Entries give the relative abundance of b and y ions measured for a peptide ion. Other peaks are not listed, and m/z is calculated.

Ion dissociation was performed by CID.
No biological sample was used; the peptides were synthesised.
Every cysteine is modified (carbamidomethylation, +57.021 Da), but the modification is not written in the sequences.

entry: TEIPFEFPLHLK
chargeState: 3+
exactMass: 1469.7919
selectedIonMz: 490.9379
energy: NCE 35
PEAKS
147.11, 35 y1
199.13, 49 y3^2
231.10, 2466 b2
255.67, 4 y4^2
260.20, 114 y2
304.20, 687 y5^2
344.18, 698 b3
377.73, 1144 y6^2
397.26, 116 y3
441.23, 117 b4
442.26, 91 y7^2
510.34, 103 y4
515.79, 182 y8^2
564.32, 9999 y9^2
588.30, 194 b5
606.31, 105 b10^2
607.39, 1546 y5
620.86, 9340 y10^2
662.85, 60 b11^2
685.38, 341 y11^2
717.35, 987 b6
754.46, 360 y6
864.41, 204 b7
883.50, 236 y7
961.47, 7 b8
1030.57, 58 y8
1074.55, 2 b9
1127.62, 9 y9
1211.61, 5 b10

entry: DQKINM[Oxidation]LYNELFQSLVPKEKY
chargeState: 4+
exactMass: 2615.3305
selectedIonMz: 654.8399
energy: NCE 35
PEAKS
222.13, 5 y5^3
243.14, 47 b4^2
244.09, 346 b2
255.15, 13 y6^3
284.16, 40 y4^2
292.84, 36 y7^3
300.16, 32 b5^2
310.18, 101 y2
332.69, 322 y5^2
364.54, 66 y9^3
372.19, 285 b3
373.68, 687 b6^2
382.22, 464 y6^2
413.56, 155 y10^3
430.22, 1110 b7^2
439.22, 292 y3
451.26, 138 y11^3
482.28, 230 y8^2
485.27, 428 b4
494.27, 309 y12^3
511.75, 777 b8^2
532.29, 415 y13^3
546.31, 697 y9^2
567.31, 156 y4
568.77, 428 b9^2
586.64, 745 y14^3
599.31, 320 b5
619.84, 4370 y10^2
624.34, 917 y15^3
633.30, 1902 b10^2
664.37, 1155 y5
673.35, 305 y16^3
676.38, 3598 y11^2
689.84, 312 b11^2
711.36, 765 y17^3
726.71, 87 b18^3
740.91, 2438 y12^2
746.35, 920 b6
749.06, 379 y18^3
763.37, 471 b12^2
763.43, 471 y6
769.73, 40 b19^3
791.76, 2043 y19^3
797.93, 9999 y13^2
827.40, 96 b13^2
834.44, 181 y20^3
859.43, 1081 b7
870.92, 1544 b14^2
876.52, 180 y7
879.46, 5366 y14^2
927.46, 535 b15^2
936.00, 966 y15^2
963.55, 202 y8
976.99, 64 b16^2
1009.52, 42 y16^2
1022.50, 436 b8
1025.52, 20 b17^2
1066.54, 50 y17^2
1089.57, 26 b18^2
1091.61, 64 y9
1136.54, 44 b9
1218.14, 6 b20^2
1238.68, 39 y10
1265.58, 32 b10
1351.76, 7 y11
1378.67, 6 b11
1480.80, 5 y12

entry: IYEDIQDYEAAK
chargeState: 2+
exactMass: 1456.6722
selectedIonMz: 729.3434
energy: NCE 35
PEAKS
218.15, 216 y2
277.15, 2536 b2
289.19, 695 y3
348.66, 6 y6^2
406.20, 996 b3
412.69, 76 y7^2
418.23, 1092 y4
469.23, 84 y8^2
521.22, 2500 b4
581.29, 1870 y5
591.27, 633 y10^2
634.31, 3610 b5
672.80, 2221 y11^2
696.32, 4218 y6
762.37, 1389 b6
824.38, 9374 y7
877.39, 1084 b7
937.46, 2423 y8
1040.46, 787 b8
1052.49, 5502 y9
1169.50, 796 b9
1181.53, 9999 y10
1240.54, 578 b10
1311.57, 1066 b11
1344.60, 509 y11

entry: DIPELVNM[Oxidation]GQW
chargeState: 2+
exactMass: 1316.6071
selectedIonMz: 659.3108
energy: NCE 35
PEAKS
205.10, 794 y1
229.12, 198 b2
326.17, 130 b3
333.16, 311 y2
390.18, 265 y3
455.21, 1008 b4
537.21, 758 y4
568.30, 1695 b5
651.26, 9999 y5
667.37, 3337 b6
750.32, 756 y6
781.41, 432 b7
863.41, 1407 y7
928.44, 458 b8
985.47, 295 b9
992.45, 53 y8
1089.50, 302 y9
1113.52, 2417 b10